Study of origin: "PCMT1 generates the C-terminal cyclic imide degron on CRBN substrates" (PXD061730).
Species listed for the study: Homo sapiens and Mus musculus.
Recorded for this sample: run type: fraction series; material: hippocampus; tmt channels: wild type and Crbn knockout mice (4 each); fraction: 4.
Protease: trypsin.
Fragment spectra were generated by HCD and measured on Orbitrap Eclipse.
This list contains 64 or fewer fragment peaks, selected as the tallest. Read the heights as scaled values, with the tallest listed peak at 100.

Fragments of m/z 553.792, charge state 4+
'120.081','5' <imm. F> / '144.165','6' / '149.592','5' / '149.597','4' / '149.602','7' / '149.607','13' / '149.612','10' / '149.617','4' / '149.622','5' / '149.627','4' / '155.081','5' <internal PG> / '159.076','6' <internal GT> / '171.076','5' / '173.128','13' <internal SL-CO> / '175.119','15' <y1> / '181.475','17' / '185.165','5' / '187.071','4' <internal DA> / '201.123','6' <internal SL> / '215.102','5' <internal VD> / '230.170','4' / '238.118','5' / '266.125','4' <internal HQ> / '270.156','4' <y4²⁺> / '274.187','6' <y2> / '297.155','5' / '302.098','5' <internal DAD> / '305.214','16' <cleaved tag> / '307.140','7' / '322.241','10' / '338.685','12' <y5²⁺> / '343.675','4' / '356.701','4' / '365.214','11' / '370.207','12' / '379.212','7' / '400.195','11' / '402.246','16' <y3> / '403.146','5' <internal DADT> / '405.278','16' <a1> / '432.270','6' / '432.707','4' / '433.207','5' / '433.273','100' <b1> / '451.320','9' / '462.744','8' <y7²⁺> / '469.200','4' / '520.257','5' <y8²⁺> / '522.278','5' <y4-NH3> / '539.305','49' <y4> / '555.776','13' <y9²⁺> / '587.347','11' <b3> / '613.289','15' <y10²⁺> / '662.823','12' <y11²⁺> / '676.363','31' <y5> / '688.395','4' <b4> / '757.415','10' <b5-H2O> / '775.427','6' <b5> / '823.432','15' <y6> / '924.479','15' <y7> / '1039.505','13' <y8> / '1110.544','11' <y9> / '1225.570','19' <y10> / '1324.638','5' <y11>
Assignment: (tmtpro)-QPGTSLVDADTFHHQVR
Conf.: almost certain
Also possible: nothing close
Modifications: a TMTpro tag on the N-terminus; Chemical formula: C90[13C]7H151N27[15N]2O30; Theoretical neutral mass: 2211.1357 Da; Bond coverage: 15 of 16; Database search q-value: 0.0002; Protein: Emerin (Emd, O08579); Order not shown by the fragments: P2-G3